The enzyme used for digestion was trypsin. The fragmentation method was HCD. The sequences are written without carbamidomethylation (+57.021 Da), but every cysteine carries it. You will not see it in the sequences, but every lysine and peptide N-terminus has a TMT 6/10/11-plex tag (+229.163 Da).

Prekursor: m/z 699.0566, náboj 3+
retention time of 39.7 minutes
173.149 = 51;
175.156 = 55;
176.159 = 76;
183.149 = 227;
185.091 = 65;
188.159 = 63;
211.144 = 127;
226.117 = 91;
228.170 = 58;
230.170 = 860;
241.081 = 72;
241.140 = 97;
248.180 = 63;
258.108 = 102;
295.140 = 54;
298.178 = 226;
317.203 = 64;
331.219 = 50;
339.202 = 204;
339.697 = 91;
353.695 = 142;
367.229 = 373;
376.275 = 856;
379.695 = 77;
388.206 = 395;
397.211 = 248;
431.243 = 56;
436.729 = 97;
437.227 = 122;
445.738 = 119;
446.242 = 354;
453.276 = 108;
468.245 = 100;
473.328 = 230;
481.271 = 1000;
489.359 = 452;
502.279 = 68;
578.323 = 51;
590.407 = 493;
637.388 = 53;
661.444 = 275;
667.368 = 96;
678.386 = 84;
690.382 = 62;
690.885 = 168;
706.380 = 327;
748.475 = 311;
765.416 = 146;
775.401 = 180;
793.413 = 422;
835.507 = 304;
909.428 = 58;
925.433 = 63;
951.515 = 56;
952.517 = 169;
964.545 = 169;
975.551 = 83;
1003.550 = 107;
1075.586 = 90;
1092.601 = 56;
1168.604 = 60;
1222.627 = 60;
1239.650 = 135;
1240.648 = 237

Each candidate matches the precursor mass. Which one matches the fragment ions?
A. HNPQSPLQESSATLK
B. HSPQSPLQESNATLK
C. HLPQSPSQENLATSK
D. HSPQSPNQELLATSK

(A)
Matched b and y ions per candidate: 19 for A, 5 for B, 3 for C and 3 for D.

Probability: 99%
Fragment ions:
| m/z | ion |
|---|---|
| 183.149 | PL-28 internal |
| 185.091 | SP internal |
| 211.144 | PL internal |
| 226.117 | PQ internal |
| 230.170 | tag ion |
| 241.140 | b2(2+) |
| 258.108 | QE internal |
| 298.178 | SPL internal |
| 339.202 | PLQ internal |
| 353.695 | b4(2+) |
| 367.229 | b1 |
| 376.275 | y1 |
| 388.206 | b5-18(2+) |
| 397.211 | b5(2+) |
| 436.729 | b6-18(2+) |
| 437.227 | b6-17(2+) |
| 445.738 | b6(2+) |
| 453.276 | a2 |
| 468.245 | PLQE internal |
| 481.271 | b2 |
| 489.359 | y2 |
| 502.279 | b7(2+) |
| 578.323 | b3 |
| 590.407 | y3 |
| 661.444 | y4 |
| 678.386 | a4 |
| 706.380 | b4 |
| 748.475 | y5 |
| 765.416 | a5 |
| 775.401 | b5-18 |
| 793.413 | b5 |
| 835.507 | y6 |
| 964.545 | y7 |
| 975.551 | a7 |
| 1003.550 | b7 |
| 1075.586 | y8-17 |
| 1092.601 | y8 |